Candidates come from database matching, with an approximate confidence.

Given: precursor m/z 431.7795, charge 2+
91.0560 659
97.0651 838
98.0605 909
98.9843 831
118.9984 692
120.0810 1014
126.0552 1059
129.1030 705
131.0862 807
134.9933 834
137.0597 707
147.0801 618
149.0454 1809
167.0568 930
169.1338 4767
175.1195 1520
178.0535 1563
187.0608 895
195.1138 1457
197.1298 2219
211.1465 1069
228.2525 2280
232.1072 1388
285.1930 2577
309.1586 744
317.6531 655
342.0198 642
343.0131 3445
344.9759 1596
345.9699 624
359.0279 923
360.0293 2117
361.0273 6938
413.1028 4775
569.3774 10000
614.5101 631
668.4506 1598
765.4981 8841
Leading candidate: PPVPLIAR [almost certain, 98%]
Modified residues: none
Molecular formula: C41H71N11O9
Precursor error: +1.0 ppm
Matched intensity: 34%
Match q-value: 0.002
Termini: one end was not made by the enzyme
Identified fragments: y1 175.1195; b2 195.1138; y5(2+) 285.1930; y5 569.3774; y6 668.4506; y7 765.4981

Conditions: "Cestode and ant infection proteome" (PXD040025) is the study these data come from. This one is from Temnothorax nylanderi. The digest was prepared with trypsin. Data were collected with HCD fragmentation on Q Exactive HF.